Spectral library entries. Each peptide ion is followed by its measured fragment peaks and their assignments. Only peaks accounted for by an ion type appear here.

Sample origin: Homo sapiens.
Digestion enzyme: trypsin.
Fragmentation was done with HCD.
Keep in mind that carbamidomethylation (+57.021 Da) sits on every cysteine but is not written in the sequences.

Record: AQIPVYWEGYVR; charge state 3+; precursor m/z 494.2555
136.075 = 63.5 <Y immonium>
158.092 = 3.5 <y1-17>
159.091 = 91.1 <W immonium>
169.133 = 31.3 <PV-28 internal>
175.118 = 30.2 <y1>
183.076 = 19.1 <b2-17>
193.096 = 4.2 <GY-28 internal>
197.128 = 31.3 <PV internal>
200.102 = 82.3 <b2>
211.143 = 5.6 <IP internal>
221.091 = 5.2 <GY internal>
257.160 = 9.5 <y2-17>
274.186 = 10.0 <y2>
310.212 = 8.3 <IPV internal>
313.186 = 24.3 <b3>
316.129 = 6.8 <WE internal>
322.151 = 6.1 <YW-28 internal>
350.149 = 12.8 <YW internal>
360.190 = 24.7 <PVY internal>
393.211 = 3.5 <b4-17>
396.686 = 10.2 <y6-17^2>
410.240 = 6.0 <b4>
437.249 = 10.8 <y3>
477.245 = 9.0 <y4-17>
481.312 = 3.4 <a5>
509.306 = 13.6 <b5>
546.269 = 8.7 <PVYW internal>
584.794 = 6.0 <y9^2>
605.302 = 17.6 <y5-18>
623.313 = 100.0 <y5>
644.374 = 4.5 <a6>
672.370 = 18.6 <b6>
675.308 = 3.9 <PVYWE internal>
809.391 = 52.5 <y6>
858.446 = 4.4 <b7>
972.455 = 33.3 <y7>
1071.519 = 8.0 <y8>
Match probability: 99%

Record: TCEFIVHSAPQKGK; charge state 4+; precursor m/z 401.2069
120.080 = 55.5 <F immonium>
129.101 = 100.0 <y1-18>
130.086 = 14.7 <y1-17>
133.042 = 16.4 <C(cam) immonium>
147.112 = 31.0 <y1>
169.097 = 9.6 <AP internal>
186.123 = 18.1 <y2-18>
204.133 = 47.6 <y2>
225.097 = 21.5 <HS internal>
226.118 = 33.2 <PQ internal>
233.163 = 22.9 <FI-28 internal>
234.090 = 10.3 <a2>
237.133 = 26.6 <VH internal>
261.159 = 14.9 <FI internal>
262.084 = 47.5 <b2>
279.172 = 32.3 <y5^2>
290.079 = 19.8 <CE internal>
324.165 = 11.0 <VHS internal>
332.227 = 34.1 <y3>
350.217 = 10.0 <IVH internal>
354.211 = 27.3 <PQK internal>
391.126 = 19.7 <b3>
417.730 = 25.2 <y8-18^2>
418.224 = 11.5 <y8-17^2>
426.735 = 67.2 <y8^2>
437.147 = 21.8 <CEF internal>
443.258 = 25.5 <y4-17>
467.265 = 11.0 <y9-18^2>
476.269 = 36.1 <y9^2>
532.811 = 13.9 <y10^2>
538.195 = 10.8 <b4>
557.337 = 68.9 <y5>
606.347 = 11.4 <y11^2>
628.373 = 18.3 <y6>
698.379 = 11.8 <y7-17>
715.405 = 45.7 <y7>
852.465 = 21.9 <y8>
Match probability: 99%

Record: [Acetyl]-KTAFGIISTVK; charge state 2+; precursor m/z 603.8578
120.081 = 10.3 <F immonium>
129.102 = 30.6 <y1-18>
130.086 = 6.9 <y1-17>
143.118 = 31.6 <a1>
147.113 = 22.6 <y1>
171.113 = 18.4 <b1>
244.165 = 41.6 <a2>
254.150 = 20.6 <b2-18>
272.160 = 49.3 <b2>
325.187 = 23.4 <b3-18>
343.197 = 43.3 <b3>
347.229 = 6.7 <y3>
389.219 = 5.9 <AFGI internal>
434.263 = 30.0 <y4>
547.347 = 22.1 <y5>
595.352 = 8.9 <precursor-17^2>
660.432 = 6.0 <y6>
717.452 = 46.4 <y7>
864.524 = 37.1 <y8>
935.557 = 100.0 <y9>
1036.601 = 35.1 <y10>
Match probability: 98%

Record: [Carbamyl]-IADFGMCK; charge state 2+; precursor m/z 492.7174
120.081 = 8.8 <F immonium>
129.102 = 100.0 <a1>
130.086 = 4.4 <y1-17>
133.043 = 7.9 <C(cam) immonium>
147.113 = 7.9 <y1>
157.097 = 32.3 <b1>
159.076 = 1.2 <AD-28 internal>
187.071 = 1.5 <AD internal>
189.070 = 1.3 <GM internal>
205.097 = 2.8 <FG internal>
228.134 = 7.6 <b2>
235.108 = 5.9 <DF-28 internal>
263.102 = 3.0 <DF internal>
289.133 = 8.8 <y2-18>
290.117 = 6.2 <y2-17>
292.078 = 3.5 <MC internal>
307.144 = 60.3 <y2>
320.124 = 16.5 <DFG internal>
336.137 = 2.4 <FGM internal>
343.161 = 2.9 <b3>
349.100 = 4.4 <GMC internal>
391.162 = 9.9 <ADFG internal>
438.184 = 15.7 <y3>
451.165 = 2.8 <DFGM internal>
495.205 = 30.4 <y4>
496.169 = 2.6 <FGMC internal>
642.274 = 35.3 <y5>
739.293 = 2.4 <y6-18>
757.301 = 21.2 <y6>
810.328 = 3.1 <y7-18>
828.338 = 36.2 <y7>
Match probability: 95%
Alternatives: [Carbamyl]-LADFGMCK (prob. 5%)